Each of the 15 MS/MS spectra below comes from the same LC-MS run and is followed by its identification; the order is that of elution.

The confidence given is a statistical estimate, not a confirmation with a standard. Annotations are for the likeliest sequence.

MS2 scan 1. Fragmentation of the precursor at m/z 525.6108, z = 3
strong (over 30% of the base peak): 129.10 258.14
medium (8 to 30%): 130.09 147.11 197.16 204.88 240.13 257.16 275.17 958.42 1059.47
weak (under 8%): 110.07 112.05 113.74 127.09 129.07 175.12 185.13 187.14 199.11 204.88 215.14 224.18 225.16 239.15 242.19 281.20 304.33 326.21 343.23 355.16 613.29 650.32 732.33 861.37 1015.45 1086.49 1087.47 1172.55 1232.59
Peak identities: [(147.11, "y1"), (275.17, "y2"), (650.32, "y5"), (1232.59, "y10"), (242.19, "b2"), (343.23, "b3"), (129.10, "y1-H2O"), (130.09, "y1-NH3"), (257.16, "y2-H2O"), (258.14, "y2-NH3"), (224.18, "b2-H2O"), (225.16, "b2-NH3"), (326.21, "b3-NH3")]
Call: KLTPEERAPYDQK
Est. probability: 90%
Other contenders: none
Modifications: none
Elemental formula: C69H111N19O23
Calculated monoisotopic mass: 1573.8100 Da
Share of listed intensity explained: 61%

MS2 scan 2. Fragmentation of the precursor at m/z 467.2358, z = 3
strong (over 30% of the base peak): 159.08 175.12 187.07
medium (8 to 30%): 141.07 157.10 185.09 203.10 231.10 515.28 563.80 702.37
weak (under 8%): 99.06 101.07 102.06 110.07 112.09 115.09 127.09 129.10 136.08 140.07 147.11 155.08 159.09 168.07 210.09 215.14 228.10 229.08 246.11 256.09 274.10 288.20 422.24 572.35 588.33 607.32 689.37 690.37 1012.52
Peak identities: [(175.12, "y1"), (288.20, "y2"), (572.35, "y5"), (422.24, "y7++"), (515.28, "y9++"), (563.80, "y10++"), (607.32, "y11++"), (187.07, "b2"), (274.10, "b3"), (1012.52, "y9-NH3"), (256.09, "b3-H2O"), (159.08, "a2"), (246.11, "a3"), (127.09, "int PG-CO"), (155.08, "int PG"), (157.10, "int SP-CO"), (185.09, "int SP"), (102.06, "immonium E"), (112.09, "immonium R-NH3")]
Call: DASPGEDRNGLIR
Est. probability: 99%
Other contenders: none
Modifications: none
Elemental formula: C56H94N20O22
Calculated monoisotopic mass: 1398.6852 Da
Share of listed intensity explained: 68%

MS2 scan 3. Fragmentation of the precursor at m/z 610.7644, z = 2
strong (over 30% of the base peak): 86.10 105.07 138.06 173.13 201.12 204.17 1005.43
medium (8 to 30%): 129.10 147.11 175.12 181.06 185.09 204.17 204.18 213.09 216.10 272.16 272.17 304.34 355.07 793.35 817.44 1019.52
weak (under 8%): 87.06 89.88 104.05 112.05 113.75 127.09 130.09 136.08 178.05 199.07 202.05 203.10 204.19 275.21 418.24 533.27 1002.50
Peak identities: [(175.12, "y1"), (418.24, "y4"), (533.27, "y5"), (793.35, "y7"), (1005.43, "y9"), (216.10, "b2"), (199.07, "b2-NH3"), (104.05, "immonium M")]
Call: SQPDMEDVSGR
Est. probability: 99%
Other contenders: none
Modifications: none
Elemental formula: C47H77N15O21S
Calculated monoisotopic mass: 1219.5139 Da
Share of listed intensity explained: 18%

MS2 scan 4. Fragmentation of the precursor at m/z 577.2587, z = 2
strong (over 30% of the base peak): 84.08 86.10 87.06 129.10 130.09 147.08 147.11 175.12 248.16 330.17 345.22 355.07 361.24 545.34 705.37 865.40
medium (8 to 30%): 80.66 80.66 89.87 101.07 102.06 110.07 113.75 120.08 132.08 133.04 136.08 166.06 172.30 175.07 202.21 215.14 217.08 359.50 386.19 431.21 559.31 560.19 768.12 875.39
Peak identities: [(175.12, "y1"), (345.22, "y3"), (545.34, "y5"), (705.37, "y6"), (865.40, "y7"), (175.07, "b2"), (147.08, "a2"), (86.10, "immonium L/I"), (87.06, "immonium N"), (133.04, "immonium C(cam)")]
Call: SSNC[+57.0215]C[+57.0215]SLGLR
Est. probability: 99%
Other contenders: none
Modifications: carbamidomethylation on C4 and carbamidomethylation on C5
Elemental formula: C43H76N16O17S2
Calculated monoisotopic mass: 1152.5016 Da
Share of listed intensity explained: 34%

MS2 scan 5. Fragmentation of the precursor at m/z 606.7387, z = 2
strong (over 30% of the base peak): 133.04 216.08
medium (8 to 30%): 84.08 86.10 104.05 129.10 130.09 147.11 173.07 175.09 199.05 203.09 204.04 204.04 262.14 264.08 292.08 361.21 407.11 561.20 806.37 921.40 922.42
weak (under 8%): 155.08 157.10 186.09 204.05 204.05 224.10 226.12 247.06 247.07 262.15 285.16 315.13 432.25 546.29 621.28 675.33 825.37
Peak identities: [(147.11, "y1"), (262.14, "y2"), (361.21, "y3"), (432.25, "y4"), (546.29, "y5"), (675.33, "y6"), (806.37, "y7"), (921.40, "y8"), (292.08, "b2"), (407.11, "b3"), (129.10, "y1-H2O"), (130.09, "y1-NH3"), (133.04, "a1"), (264.08, "a2"), (186.09, "int NA"), (247.07, "int MD"), (285.16, "int NAV"), (315.13, "int ENA"), (84.08, "immonium K-NH3"), (104.05, "immonium M")]
Call: C[+57.0215]MDMENAVDK
Est. probability: 99%
Other contenders: none
Modifications: carbamidomethylation on C1
Elemental formula: C46H77N13O19S3
Calculated monoisotopic mass: 1211.4621 Da
Share of listed intensity explained: 49%

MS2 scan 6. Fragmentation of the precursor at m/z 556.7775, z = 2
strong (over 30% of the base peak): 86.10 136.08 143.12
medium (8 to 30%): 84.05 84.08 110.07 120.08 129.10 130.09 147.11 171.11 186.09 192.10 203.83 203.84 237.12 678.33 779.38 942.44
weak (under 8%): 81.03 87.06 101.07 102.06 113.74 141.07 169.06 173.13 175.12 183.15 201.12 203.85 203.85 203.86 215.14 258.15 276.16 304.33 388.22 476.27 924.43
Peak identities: [(147.11, "y1"), (276.16, "y2"), (476.27, "y4"), (678.33, "y6"), (779.38, "y7"), (942.44, "y8"), (171.11, "b2"), (129.10, "y1-H2O"), (130.09, "y1-NH3"), (258.15, "y2-H2O"), (924.43, "y8-H2O"), (143.12, "a2"), (173.13, "int SL-CO"), (201.12, "int SL"), (84.05, "immonium E-H2O"), (84.08, "immonium K-NH3"), (86.10, "immonium L/I"), (102.06, "immonium E"), (136.08, "immonium Y")]
Call: GIYTSDSLEK
Est. probability: 99%
Other contenders: none
Modifications: none
Elemental formula: C48H77N11O19
Calculated monoisotopic mass: 1111.5397 Da
Share of listed intensity explained: 70%

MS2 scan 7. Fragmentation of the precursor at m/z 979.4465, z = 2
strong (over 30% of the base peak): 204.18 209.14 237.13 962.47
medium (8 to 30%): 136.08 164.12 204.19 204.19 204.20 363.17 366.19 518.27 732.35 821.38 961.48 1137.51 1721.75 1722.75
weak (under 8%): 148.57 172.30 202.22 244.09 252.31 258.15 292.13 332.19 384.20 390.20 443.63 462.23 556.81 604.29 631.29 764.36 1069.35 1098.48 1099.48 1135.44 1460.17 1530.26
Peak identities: [(390.20, "y3"), (764.36, "y6"), (821.38, "y7"), (1098.48, "y10"), (1721.75, "y15"), (237.13, "b2"), (384.20, "b3"), (604.29, "b5"), (732.35, "b6"), (1137.51, "b10"), (258.15, "y2-H2O"), (366.19, "b3-H2O"), (209.14, "a2"), (244.09, "int NE"), (292.13, "int YQ"), (136.08, "immonium Y"), (1099.48, "y10 isotope"), (1722.75, "y15 isotope")]
Call: HVFGYQQGGYGPNYNEK
Est. probability: 99%
Other contenders: none
Modifications: none
Elemental formula: C89H120N24O27
Calculated monoisotopic mass: 1956.8755 Da
Share of listed intensity explained: 56%

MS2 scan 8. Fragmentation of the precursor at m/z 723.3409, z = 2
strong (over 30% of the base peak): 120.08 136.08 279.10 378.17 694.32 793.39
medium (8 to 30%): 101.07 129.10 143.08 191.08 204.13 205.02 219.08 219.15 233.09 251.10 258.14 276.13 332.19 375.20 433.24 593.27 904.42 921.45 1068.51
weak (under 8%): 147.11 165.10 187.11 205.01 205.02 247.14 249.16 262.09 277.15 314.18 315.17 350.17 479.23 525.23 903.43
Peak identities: [(147.11, "y1"), (204.13, "y2"), (332.19, "y3"), (433.24, "y4"), (593.27, "y5"), (694.32, "y6"), (793.39, "y7"), (921.45, "y8"), (1068.51, "y9"), (279.10, "b2"), (378.17, "b3"), (525.23, "b4"), (129.10, "y1-H2O"), (187.11, "y2-NH3"), (314.18, "y3-H2O"), (315.17, "y3-NH3"), (903.43, "y8-H2O"), (904.42, "y8-NH3"), (251.10, "a2"), (350.17, "a3"), (219.15, "int VF-CO"), (247.14, "int VF"), (262.09, "int TC[+57.0215]"), (276.13, "int FQ"), (375.20, "int VFQ"), (101.07, "immonium Q"), (120.08, "immonium F"), (136.08, "immonium Y")]
Call: YDVFQVTC[+57.0215]TQGK
Est. probability: 99%
Other contenders: none
Modifications: carbamidomethylation on C8
Elemental formula: C63H96N16O21S
Calculated monoisotopic mass: 1444.6657 Da
Share of listed intensity explained: 81%

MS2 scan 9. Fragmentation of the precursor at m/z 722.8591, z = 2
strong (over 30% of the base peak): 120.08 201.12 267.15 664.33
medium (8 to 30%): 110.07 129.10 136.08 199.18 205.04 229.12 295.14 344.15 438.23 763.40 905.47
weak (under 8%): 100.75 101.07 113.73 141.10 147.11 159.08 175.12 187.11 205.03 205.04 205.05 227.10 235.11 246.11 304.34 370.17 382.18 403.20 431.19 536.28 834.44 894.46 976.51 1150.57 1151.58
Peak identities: [(147.11, "y1"), (438.23, "y4"), (664.33, "y6"), (763.40, "y7"), (834.44, "y8"), (905.47, "y9"), (976.51, "y10"), (1150.57, "y12"), (295.14, "b2"), (382.18, "b3"), (129.10, "y1-H2O"), (267.15, "a2"), (159.08, "int SA"), (227.10, "int PE"), (235.11, "int FS"), (246.11, "int SSA"), (431.19, "int PEGF"), (120.08, "immonium F"), (1151.58, "y12 isotope")]
Call: FFSSAAAVPEGFSK
Est. probability: 99%
Other contenders: none
Modifications: none
Elemental formula: C68H97N15O20
Calculated monoisotopic mass: 1443.7034 Da
Share of listed intensity explained: 65%

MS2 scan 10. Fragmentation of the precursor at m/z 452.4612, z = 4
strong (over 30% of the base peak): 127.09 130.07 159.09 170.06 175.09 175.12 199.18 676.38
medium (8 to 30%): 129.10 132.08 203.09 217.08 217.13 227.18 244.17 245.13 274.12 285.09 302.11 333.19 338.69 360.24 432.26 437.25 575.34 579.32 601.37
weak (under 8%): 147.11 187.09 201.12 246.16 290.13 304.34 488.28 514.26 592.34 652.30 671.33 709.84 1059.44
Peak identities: [(175.12, "y1"), (360.24, "y3"), (159.09, "y4+++"), (437.25, "y7++"), (709.84, "y11++"), (203.09, "b2"), (175.09, "a2"), (514.26, "int DLRE")]
Call: AMWDEWDLREDGKR
Est. probability: 90%
Other contenders: none
Modifications: none
Elemental formula: C78H115N23O25S
Calculated monoisotopic mass: 1805.8155 Da
Share of listed intensity explained: 28%

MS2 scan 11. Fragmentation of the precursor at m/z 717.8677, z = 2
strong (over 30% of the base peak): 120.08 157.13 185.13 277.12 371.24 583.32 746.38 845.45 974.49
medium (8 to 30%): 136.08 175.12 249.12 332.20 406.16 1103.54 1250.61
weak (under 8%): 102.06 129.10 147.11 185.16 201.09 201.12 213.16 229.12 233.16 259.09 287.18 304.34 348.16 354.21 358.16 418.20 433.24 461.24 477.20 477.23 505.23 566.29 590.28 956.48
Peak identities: [(175.12, "y1"), (371.24, "y3"), (583.32, "y5"), (746.38, "y6"), (845.45, "y7"), (974.49, "y8"), (1103.54, "y9"), (1250.61, "y10"), (185.13, "b2"), (332.20, "b3"), (461.24, "b4"), (590.28, "b5"), (354.21, "y3-NH3"), (566.29, "y5-NH3"), (956.48, "y8-H2O"), (157.13, "a2"), (433.24, "a4"), (201.12, "int EV-CO"), (229.12, "int EV"), (249.12, "int FE-CO"), (259.09, "int EE"), (277.12, "int FE"), (358.16, "int EEV"), (406.16, "int FEE"), (505.23, "int FEEV"), (102.06, "immonium E"), (120.08, "immonium F"), (136.08, "immonium Y")]
Call: AIFEEVYPDPVR
Est. probability: 99%
Other contenders: none
Modifications: none
Elemental formula: C67H99N15O20
Calculated monoisotopic mass: 1433.7191 Da
Share of listed intensity explained: 94%

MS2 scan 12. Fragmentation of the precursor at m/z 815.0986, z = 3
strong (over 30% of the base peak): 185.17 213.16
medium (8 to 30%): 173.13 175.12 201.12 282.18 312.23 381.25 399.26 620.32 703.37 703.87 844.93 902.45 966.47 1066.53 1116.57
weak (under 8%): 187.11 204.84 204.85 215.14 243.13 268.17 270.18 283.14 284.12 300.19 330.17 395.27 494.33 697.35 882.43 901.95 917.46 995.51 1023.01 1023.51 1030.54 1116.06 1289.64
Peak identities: [(175.12, "y1"), (620.32, "y5"), (703.37, "y12++"), (844.93, "y15++"), (901.95, "y16++"), (966.47, "y17++"), (1023.01, "y18++"), (1066.53, "y19++"), (1116.06, "y20++"), (213.16, "b2"), (312.23, "b3"), (399.26, "b4"), (917.46, "y8-NH3"), (1030.54, "y9-NH3"), (1289.64, "y11-NH3"), (381.25, "b4-H2O"), (494.33, "b5-H2O"), (185.17, "a2"), (173.13, "int SI-CO"), (187.11, "int VS"), (201.12, "int SI"), (215.14, "int IE-CO"), (243.13, "int IE"), (282.18, "int IVS-H2O"), (283.14, "int NPA"), (284.12, "int PAD"), (300.19, "int IVS"), (330.17, "int SIE"), (703.87, "y12++ isotope"), (902.45, "y16++ isotope"), (1023.51, "y18++ isotope"), (1116.57, "y20++ isotope")]
Call: VIVSIENPADVC[+57.0215]VISARPYGQR
Est. probability: 90%
Other contenders: none
Modifications: carbamidomethylation on C12
Elemental formula: C106H175N31O33S
Calculated monoisotopic mass: 2442.2689 Da
Share of listed intensity explained: 92%

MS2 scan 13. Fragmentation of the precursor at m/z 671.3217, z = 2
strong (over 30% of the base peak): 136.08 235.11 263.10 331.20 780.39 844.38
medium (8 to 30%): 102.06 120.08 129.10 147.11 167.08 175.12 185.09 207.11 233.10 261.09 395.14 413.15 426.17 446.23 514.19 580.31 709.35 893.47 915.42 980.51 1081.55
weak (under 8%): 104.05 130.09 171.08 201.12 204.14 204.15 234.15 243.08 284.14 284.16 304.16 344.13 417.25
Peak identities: [(175.12, "y1"), (304.16, "y2"), (417.25, "y3"), (580.31, "y4"), (709.35, "y5"), (780.39, "y6"), (893.47, "y7"), (980.51, "y8"), (1081.55, "y9"), (261.09, "b2"), (243.08, "b2-H2O"), (344.13, "b3-H2O"), (102.06, "a1"), (233.10, "a2"), (201.12, "int SL"), (104.05, "immonium M"), (136.08, "immonium Y")]
Call: EMTSLAEYIER
Est. probability: 99%
Other contenders: none
Modifications: none
Elemental formula: C57H92N14O21S
Calculated monoisotopic mass: 1340.6282 Da
Share of listed intensity explained: 46%

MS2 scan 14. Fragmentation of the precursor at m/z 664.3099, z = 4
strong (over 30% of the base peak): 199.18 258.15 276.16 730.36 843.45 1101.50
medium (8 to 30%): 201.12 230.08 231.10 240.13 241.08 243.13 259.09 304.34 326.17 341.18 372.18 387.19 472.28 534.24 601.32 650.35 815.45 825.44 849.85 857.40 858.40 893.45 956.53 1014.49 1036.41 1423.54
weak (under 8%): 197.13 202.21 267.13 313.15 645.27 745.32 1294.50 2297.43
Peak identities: [(276.16, "y2"), (534.24, "y4"), (849.85, "y13++"), (472.28, "b4"), (601.32, "b5"), (730.36, "b6"), (843.45, "b7"), (956.53, "b8"), (258.15, "y2-H2O"), (387.19, "y3-H2O"), (645.27, "y5-H2O"), (341.18, "b3-H2O"), (825.44, "b7-H2O"), (815.45, "a7"), (230.08, "int ND"), (231.10, "int TE"), (241.08, "int EE-H2O"), (243.13, "int EL"), (259.09, "int EE"), (372.18, "int ELE")]
Call: KTELEELLNDQMERFDEEEEK
Est. probability: 90%
Other contenders: none
Modifications: none
Elemental formula: C111H176N28O45S
Calculated monoisotopic mass: 2653.2065 Da
Share of listed intensity explained: 65%

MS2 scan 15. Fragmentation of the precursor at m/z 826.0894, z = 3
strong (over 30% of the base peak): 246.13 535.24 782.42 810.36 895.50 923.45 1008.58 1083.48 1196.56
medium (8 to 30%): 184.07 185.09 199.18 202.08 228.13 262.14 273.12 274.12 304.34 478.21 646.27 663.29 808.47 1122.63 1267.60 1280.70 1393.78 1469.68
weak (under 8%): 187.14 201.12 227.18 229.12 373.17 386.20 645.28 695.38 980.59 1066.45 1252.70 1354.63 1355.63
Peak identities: [(262.14, "y2"), (478.21, "y4"), (535.24, "y5"), (663.29, "y6"), (810.36, "y7"), (923.45, "y8"), (1083.48, "y9"), (1196.56, "y10"), (1267.60, "y11"), (1354.63, "y12"), (185.09, "b2"), (782.42, "b7"), (895.50, "b8"), (1008.58, "b9"), (1122.63, "b10"), (1280.70, "b12"), (1393.78, "b13"), (373.17, "y3-H2O"), (645.28, "y6-H2O"), (646.27, "y6-NH3"), (1066.45, "y9-NH3"), (980.59, "a9"), (1252.70, "a12"), (184.07, "int NS-H2O"), (199.18, "int LI-CO"), (201.12, "int DL-CO"), (202.08, "int NS"), (227.18, "int LI"), (228.13, "int IN"), (229.12, "int DL"), (246.13, "int LC[+57.0215]-CO"), (273.12, "int NSA"), (274.12, "int LC[+57.0215]"), (386.20, "int INSA"), (695.38, "int PINRVD"), (1355.63, "y12 isotope")]
Call: SPINRVDLINSALC[+57.0215]IFQGSEDK
Est. probability: 99%
Other contenders: none
Modifications: carbamidomethylation on C14
Elemental formula: C106H174N30O36S
Calculated monoisotopic mass: 2475.2428 Da
Share of listed intensity explained: 95%

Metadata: Protease used: trypsin. Recorded on Q Exactive.